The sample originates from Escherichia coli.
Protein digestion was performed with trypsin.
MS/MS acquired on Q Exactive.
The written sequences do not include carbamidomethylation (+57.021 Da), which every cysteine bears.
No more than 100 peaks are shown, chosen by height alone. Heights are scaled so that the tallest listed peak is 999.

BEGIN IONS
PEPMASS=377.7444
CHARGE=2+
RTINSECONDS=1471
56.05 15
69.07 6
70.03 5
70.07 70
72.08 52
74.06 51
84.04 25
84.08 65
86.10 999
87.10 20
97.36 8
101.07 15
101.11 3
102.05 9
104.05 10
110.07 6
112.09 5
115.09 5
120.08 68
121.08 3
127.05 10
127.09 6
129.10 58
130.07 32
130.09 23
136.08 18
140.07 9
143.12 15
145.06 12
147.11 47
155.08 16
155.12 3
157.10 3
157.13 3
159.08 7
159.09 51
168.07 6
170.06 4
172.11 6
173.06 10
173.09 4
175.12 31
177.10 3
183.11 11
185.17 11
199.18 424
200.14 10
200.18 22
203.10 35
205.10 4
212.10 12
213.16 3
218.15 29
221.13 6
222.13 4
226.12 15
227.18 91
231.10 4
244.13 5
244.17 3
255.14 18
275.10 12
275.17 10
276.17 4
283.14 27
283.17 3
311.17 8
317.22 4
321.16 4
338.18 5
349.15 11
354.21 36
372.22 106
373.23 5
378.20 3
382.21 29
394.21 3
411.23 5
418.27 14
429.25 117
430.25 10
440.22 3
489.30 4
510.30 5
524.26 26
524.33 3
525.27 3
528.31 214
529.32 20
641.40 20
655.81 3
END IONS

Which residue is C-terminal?
Residue: lysine (K).

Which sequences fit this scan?
LIVGPGAK
Confidence: confident, 99%
Also possible: n/a

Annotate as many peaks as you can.
  86.10 Imm-L/I
  199.18 a(2)
  528.31 y(6)
  429.25 y(5)
  372.22 y(4)
  227.18 b(2)
  70.07 Imm-P
  84.08 Imm-K-NH3
  129.10 y(1)-H2O
  72.08 Imm-V
  147.11 y(1)
  354.21 y(4)-H2O
  218.15 y(2)
  283.14 internal GPGA
  130.09 y(1)-NH3
  200.18 a(2) M+1
  87.10 Imm-L/I M+1
  641.40 y(7)
  529.32 y(6) M+1
  155.08 internal GP
  226.12 internal PGA
  212.10 internal GPG
  185.17 internal IV-CO
  430.25 y(5) M+1
  275.17 y(3)
  200.14 y(2)-H2O
  311.17 internal VGPG
  127.09 internal GP-CO
  373.23 y(4) M+1
  157.10 internal VG
  213.16 internal IV
  101.11 Imm-K